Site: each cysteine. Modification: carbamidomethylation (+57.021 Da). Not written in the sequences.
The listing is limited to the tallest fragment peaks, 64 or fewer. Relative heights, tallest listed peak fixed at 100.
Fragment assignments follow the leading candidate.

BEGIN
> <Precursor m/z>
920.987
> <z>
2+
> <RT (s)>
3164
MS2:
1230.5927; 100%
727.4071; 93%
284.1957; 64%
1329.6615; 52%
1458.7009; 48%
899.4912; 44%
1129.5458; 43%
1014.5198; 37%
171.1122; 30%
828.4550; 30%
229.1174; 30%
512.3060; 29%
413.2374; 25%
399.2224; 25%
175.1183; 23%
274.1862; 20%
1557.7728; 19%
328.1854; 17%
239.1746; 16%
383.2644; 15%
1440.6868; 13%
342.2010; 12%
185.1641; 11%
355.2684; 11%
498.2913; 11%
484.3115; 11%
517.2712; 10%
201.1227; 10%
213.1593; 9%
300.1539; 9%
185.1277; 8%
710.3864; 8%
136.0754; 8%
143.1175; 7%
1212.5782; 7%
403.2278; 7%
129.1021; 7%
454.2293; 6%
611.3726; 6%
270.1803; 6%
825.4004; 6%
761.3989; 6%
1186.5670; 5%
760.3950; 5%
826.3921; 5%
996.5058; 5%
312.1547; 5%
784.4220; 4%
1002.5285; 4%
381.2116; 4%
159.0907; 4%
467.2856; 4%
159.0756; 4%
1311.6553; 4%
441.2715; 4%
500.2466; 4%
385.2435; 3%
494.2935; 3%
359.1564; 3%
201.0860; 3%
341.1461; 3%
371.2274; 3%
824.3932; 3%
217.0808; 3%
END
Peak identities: 175.1183 is y1, 274.1862 is y2, 403.2278 is y3, 517.2712 is y4, 727.4071 is y6, 828.4550 is y7, 899.4912 is y8, 1014.5198 is y9, 1129.5458 is y10, 1230.5927 is y11, 1329.6615 is y12, 1458.7009 is y13, 1557.7728 is y14, 171.1122 is b2, 284.1957 is b3, 383.2644 is b4, 512.3060 is b5, 611.3726 is b6, 500.2466 is y4-NH3, 710.3864 is y6-NH3, 996.5058 is y9-H2O, 1212.5782 is y11-H2O, 1311.6553 is y12-H2O, 1440.6868 is y13-H2O, 494.2935 is b5-H2O, 143.1175 is a2, 355.2684 is a4, 484.3115 is a5, 185.1277 is internal-AI, 185.1641 is internal-IV-CO, 201.1227 is internal-VT, 213.1593 is internal-IV, 217.0808 is internal-TD, 229.1174 is internal-VE, 328.1854 is internal-VEV, 342.2010 is internal-IVE, 413.2374 is internal-AIVE, 441.2715 is internal-IVEV, 454.2293 is internal-PINE
Candidate: VAIVEVTDDATPINEVR 99%
Mods: none | Elemental formula: C79H133N21O29 | Theoretical neutral mass: 1839.9578 Da | Cleavages seen: 14 of 16 | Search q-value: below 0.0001 | Organism: Phaeodactylum tricornutum | Residues whose order the peaks leave open: V1-A2, P12-I13

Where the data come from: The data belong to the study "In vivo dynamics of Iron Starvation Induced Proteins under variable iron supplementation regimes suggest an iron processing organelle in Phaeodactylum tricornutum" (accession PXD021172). Organism(s): Phaeodactylum tricornutum. Recorded for this sample: material: cells. Protease: trypsin. The data come from Q Exactive Plus.